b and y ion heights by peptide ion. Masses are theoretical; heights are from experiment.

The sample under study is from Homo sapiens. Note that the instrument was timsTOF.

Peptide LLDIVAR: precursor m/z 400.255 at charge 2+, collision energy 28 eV
342.202=32 b3
345.224=22 y3
458.309=25 y4
573.336=100 y5
686.420=22 y6

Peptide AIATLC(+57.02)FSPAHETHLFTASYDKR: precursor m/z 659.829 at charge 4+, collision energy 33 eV
303.214=100 y2
357.213=34 b4
668.336=39 y5
669.844=40 y11++
802.894=44 y13++
825.409=13 b15++
838.413=29 y14++
840.421=35 y7
930.455=68 y16++
987.489=40 y8
1003.990=44 y17++
1028.501=19 b19++
1084.005=19 y18++
1100.573=35 y9
1140.547=71 y19++
1169.577=32 b11

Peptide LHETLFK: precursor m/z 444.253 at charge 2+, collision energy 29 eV
294.181=100 y2
481.241=78 b4
508.313=53 y4
594.325=22 b5
637.356=30 y5
774.414=58 y6

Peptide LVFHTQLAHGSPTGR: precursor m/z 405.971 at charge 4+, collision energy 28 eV
333.188=34 y3
356.180=33 y7++
430.241=22 y4
512.270=26 y10++
517.273=100 y5
562.794=42 y11++
574.294=38 y6
631.323=30 y12++
711.353=21 y7
726.393=16 b6
782.390=30 y8
839.477=41 b7
895.474=9 y9
910.515=4 b8
1023.533=15 y10
1124.581=15 y11

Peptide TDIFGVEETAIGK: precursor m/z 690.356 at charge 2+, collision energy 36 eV
217.082=40 b2
317.218=38 y3
330.166=100 b3
477.234=37 b4
489.303=37 y5
534.256=51 b5
618.346=46 y6
633.324=26 b6
747.388=74 y7
762.367=51 b7
846.457=30 y8
891.409=18 b8
903.478=41 y9
1050.547=64 y10
1163.631=26 y11
1278.658=12 y12

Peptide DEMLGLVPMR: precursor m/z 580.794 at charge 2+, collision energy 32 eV
376.117=55 b3
403.212=49 y3
502.281=100 y4
546.223=78 b5
615.365=74 y5
672.386=95 y6
785.470=88 y7
916.511=84 y8

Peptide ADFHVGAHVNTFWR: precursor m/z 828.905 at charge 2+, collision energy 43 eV
471.199=100 b4
570.267=99 b5
627.289=78 b6
723.357=94 y5
822.426=55 y6
934.453=56 b9
959.485=66 y7
1087.543=57 y9
1186.612=30 y10

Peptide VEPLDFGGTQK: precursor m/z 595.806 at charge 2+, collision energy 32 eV
229.118=41 b2
326.171=34 b3
376.219=53 y3
433.241=68 y4
490.262=47 y5
637.330=69 y6
752.357=100 y7
865.441=57 y8
962.494=95 y9
1044.500=24 b10
1091.537=18 y10